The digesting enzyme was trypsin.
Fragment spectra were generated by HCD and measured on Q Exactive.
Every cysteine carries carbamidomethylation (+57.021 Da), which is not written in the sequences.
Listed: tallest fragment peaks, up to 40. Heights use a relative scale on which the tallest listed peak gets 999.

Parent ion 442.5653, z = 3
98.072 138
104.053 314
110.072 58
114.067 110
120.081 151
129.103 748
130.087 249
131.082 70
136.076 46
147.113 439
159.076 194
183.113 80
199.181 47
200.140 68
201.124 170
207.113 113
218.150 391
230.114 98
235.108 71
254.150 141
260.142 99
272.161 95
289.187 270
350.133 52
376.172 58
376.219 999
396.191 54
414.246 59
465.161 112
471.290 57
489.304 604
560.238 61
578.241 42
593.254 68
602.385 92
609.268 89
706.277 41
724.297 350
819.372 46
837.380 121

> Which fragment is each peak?
147.113 → y1
218.150 → y2
289.187 → y3
376.219 → y4
489.304 → y5
602.385 → y6
260.142 → b2
609.268 → b5
724.297 → b6
837.380 → b7
129.103 → y1-H2O
130.087 → y1-NH3
200.140 → y2-H2O
201.124 → y2-NH3
272.161 → y3-NH3
471.290 → y5-H2O
819.372 → b7-H2O
131.082 → int(SA-CO)
159.076 → int(SA)
207.113 → int(SF-CO)
230.114 → int(SAA)
235.108 → int(SF)
350.133 → int(SFD)
465.161 → int(SFDD)
104.053 → immonium M
120.081 → immonium F

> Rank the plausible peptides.
MKSFDDLLSAAK
Confidence in the match: high

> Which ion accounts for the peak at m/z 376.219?
The peak at m/z 376.219 belongs to y4, i.e. the last 4 residues (SAAK), charge 1+.

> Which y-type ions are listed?
y1, y2, y3, y4, y5 and y6.

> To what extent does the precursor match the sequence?
The error is +3.3 ppm relative to the theoretical m/z of 442.5638.

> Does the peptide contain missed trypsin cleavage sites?
The enzyme failed to cut after K2, giving a count of 1.